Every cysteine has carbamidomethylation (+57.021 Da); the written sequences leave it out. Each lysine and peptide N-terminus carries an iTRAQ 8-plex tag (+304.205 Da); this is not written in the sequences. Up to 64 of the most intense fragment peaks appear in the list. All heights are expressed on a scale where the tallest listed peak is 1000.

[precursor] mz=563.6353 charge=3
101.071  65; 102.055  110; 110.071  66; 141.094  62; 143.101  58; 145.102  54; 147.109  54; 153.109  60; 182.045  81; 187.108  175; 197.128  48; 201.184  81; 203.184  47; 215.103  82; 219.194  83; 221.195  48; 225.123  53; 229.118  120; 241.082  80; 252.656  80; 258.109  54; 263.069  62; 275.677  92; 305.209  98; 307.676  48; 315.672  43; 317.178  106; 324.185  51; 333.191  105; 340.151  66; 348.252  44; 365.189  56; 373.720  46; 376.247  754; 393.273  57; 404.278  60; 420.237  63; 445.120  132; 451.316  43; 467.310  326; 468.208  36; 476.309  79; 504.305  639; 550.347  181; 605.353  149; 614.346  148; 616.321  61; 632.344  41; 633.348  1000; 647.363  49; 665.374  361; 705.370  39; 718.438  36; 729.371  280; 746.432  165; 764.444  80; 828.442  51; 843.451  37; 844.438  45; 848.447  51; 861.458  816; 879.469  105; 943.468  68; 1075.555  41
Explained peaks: b3 = 633.348, b5 = 861.458, b1 = 376.247, b2 = 504.305, y3 = 729.371, DV-CO internal = 187.108, b4 = 746.432, a3 = 605.353, y2 = 614.346, LD internal = 229.118, E immonium = 102.055, intact tag = 305.209, DV internal = 215.103, a2 = 476.309, y5 = 943.468, Q immonium = 101.071, b3-NH3 = 616.321, y3^2 = 365.189, QE internal = 258.109, y4 = 828.442, y2^2 = 307.676, b5-NH3 = 844.438, a1 = 348.252, y1 = 451.316, b7 = 1075.555, b5-H2O = 843.451, a4 = 718.438
Candidates, best first:
1. AQELDVDM[+31.9898]K, probability 0.90
Modified residues: dioxidation on M8
Molecular formula: C57[13C]14H121N17[15N]2O25S
Matched intensity: 63%
Protein: NADH dehydrogenase [ubiquinone] iron-sulfur protein 8, mitochondrial (Ndufs8, A0A8I6AL00)
Residues the ladder does not order: none

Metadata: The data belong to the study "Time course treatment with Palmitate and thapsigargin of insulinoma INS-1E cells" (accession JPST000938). Derived from Rattus rattus. Recorded for this sample: material: INS-1E insulinoma cells; strain: INS-1E. Digest: trypsin. Recorded with HCD fragmentation (instrument: LTQ Orbitrap Velos).